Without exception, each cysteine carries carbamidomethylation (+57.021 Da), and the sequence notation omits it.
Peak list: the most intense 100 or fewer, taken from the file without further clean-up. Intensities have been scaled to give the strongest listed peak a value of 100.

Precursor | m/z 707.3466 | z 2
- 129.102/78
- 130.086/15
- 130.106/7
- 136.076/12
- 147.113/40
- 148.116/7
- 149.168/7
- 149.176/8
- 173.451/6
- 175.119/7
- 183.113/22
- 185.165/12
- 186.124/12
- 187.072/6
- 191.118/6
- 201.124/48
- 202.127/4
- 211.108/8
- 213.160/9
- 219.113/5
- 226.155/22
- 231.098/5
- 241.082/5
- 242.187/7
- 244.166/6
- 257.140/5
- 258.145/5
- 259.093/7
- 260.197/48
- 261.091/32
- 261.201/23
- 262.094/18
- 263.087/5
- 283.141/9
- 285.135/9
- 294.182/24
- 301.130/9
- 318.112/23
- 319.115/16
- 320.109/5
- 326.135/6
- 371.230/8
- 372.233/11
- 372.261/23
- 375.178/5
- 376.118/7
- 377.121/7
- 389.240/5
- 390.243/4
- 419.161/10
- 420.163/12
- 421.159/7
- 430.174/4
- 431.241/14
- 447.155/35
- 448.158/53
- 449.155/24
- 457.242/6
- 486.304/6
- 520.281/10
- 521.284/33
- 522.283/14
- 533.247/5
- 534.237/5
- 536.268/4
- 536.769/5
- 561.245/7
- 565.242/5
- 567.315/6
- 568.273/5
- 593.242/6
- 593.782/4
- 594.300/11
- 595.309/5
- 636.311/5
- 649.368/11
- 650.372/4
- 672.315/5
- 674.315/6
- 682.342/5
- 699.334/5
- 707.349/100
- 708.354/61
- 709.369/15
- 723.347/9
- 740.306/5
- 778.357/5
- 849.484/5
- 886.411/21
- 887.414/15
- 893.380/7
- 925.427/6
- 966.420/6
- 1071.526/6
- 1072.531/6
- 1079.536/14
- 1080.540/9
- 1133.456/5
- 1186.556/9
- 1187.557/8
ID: EVNGKYEYHFK 99%
Modifications: none | Monoisotopic mass: 1412.6725 Da | Backbone bonds with an ion: 7 of 10 | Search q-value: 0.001 | From protein: Enolase (eno, Q8RI55) | Protein positions: 252-262 | Protein's organism: Fusobacterium nucleatum | Neutral mass: 1412.679 Da
Fragment matches: 129.102 (y1-H2O) | 130.086 (y1-NH3) | 130.106 (y1-H2O 13C) | 136.076 (imm(Y)) | 147.113 (y1) | 148.116 (y1 13C) | 201.124 (a2) | 202.127 (a2 13C) | 211.108 (b2-H2O) | 294.182 (y2) | 326.135 (b3-NH3) | 430.174 (internal EYH) | 431.241 (y3) | 536.268 (y8^2) | 536.769 (y8^2 13C) | 594.300 (y4) | 595.309 (y4 13C) | 674.315 (b6-NH3) | 707.349 (p^2) | 723.347 (y5) | 886.411 (y6) | 887.414 (y6 13C) | 966.420 (b8-NH3) | 1071.526 (y8) | 1072.531 (y8 13C)
Apparently also in the isolation window: EEVKVDNQVDDTVYNPKK (3+), giving 259.093 (b2) | 372.261 (y3) | 486.304 (y4) | 649.368 (y5) | 849.484 (y7) | 1079.536 (y9)

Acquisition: Sample source (organism): Fusobacterium nucleatum subsp. nucleatum ATCC 23726. Sample details: strain: ATCC 23726; material: cells; genome: NZ_CP028109.1. The enzyme used for digestion was trypsin. Precursors were fragmented using HCD; instrument: Orbitrap Fusion.